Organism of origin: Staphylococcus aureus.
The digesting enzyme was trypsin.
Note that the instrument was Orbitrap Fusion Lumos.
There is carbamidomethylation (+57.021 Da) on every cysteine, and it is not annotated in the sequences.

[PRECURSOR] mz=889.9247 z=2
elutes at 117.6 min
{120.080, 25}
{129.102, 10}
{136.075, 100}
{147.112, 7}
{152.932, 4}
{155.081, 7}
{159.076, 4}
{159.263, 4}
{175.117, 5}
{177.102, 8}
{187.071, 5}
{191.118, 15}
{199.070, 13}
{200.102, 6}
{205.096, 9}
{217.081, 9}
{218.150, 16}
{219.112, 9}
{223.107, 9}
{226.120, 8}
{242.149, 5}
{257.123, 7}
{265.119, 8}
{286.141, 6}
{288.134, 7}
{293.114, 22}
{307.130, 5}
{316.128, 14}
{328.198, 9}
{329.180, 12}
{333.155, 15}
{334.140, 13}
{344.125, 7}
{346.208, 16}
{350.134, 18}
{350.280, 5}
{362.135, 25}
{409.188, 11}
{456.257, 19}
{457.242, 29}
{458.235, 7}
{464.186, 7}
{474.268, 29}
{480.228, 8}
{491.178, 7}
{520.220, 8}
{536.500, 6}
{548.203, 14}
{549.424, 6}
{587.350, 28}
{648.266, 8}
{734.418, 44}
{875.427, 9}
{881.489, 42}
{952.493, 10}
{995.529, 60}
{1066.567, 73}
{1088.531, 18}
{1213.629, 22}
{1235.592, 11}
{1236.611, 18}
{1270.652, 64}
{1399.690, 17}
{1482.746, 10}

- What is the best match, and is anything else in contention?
    ESYEGFANFFIQQAK [0.99]

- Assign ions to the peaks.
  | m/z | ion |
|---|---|
| 120.080 | immonium F |
| 129.102 | y1-H2O |
| 136.075 | immonium Y |
| 147.112 | y1 |
| 159.076 | EG-CO internal |
| 177.102 | GF-CO internal |
| 187.071 | EG internal |
| 191.118 | FA-CO internal |
| 199.070 | b2-H2O |
| 200.102 | QA internal |
| 205.096 | GF internal |
| 217.081 | b2 |
| 218.150 | y2 |
| 219.112 | FA internal |
| 242.149 | IQ internal |
| 257.123 | QQ internal |
| 265.119 | YE-CO internal |
| 293.114 | YE internal |
| 316.128 | EGF-H2O internal |
| 328.198 | y3-H2O |
| 329.180 | y3-NH3 |
| 333.155 | FAN internal |
| 334.140 | EGF internal |
| 346.208 | y3 |
| 350.134 | YEG internal |
| 362.135 | b3-H2O |
| 409.188 | NFF internal |
| 456.257 | y4-H2O |
| 457.242 | y4-NH3 |
| 474.268 | y4 |
| 491.178 | b4-H2O |
| 548.203 | b5-H2O |
| 587.350 | y5 |
| 734.418 | y6 |
| 881.489 | y7 |
| 995.529 | y8 |
| 1066.567 | y9 |
| 1213.629 | y10 |
| 1270.652 | y11 |
| 1399.690 | y12 |

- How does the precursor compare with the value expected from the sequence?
  The mass error is +2.1 ppm, as the calculated m/z is 889.9229.

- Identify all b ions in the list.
  b2.